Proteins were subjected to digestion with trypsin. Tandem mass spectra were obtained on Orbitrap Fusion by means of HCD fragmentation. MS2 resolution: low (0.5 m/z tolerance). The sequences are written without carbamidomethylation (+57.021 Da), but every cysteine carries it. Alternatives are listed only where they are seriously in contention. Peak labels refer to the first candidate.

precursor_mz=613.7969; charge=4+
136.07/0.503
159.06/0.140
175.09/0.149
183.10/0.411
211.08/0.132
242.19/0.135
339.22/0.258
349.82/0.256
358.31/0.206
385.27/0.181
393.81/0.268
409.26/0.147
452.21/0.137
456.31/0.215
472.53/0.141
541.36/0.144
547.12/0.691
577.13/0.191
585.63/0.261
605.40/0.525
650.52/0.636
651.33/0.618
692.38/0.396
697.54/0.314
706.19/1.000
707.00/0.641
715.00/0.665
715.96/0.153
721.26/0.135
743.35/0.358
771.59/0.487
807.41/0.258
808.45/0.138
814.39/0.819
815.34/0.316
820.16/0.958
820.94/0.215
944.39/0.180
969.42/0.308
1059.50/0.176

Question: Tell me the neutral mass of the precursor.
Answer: From (m/z − 1.00728) × 4 we get 2451.158 Da.

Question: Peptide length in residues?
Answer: The peptide has 22 residues.

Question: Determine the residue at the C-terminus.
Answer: Arginine, R.

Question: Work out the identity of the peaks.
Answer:
mz,ion
175.09,y1
409.26,y3
605.40,y5
692.38,y6
807.41,y7
944.39,y8
1059.50,y9
715.00,y12++
771.59,y13++
820.16,y14++
547.12,y14+++
721.26,y20+++
743.35,b7
814.39,b8
456.31,b9++
577.13,b11++
697.54,b13++
136.07,imm. Y
808.45,y7 iso1
815.34,b8 iso1

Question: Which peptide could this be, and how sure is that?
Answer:
#1 YQAHGDAAPIQLQDHDSPVSFR, probability 99%

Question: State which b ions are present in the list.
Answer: b7, b8, b9, b11 and b13.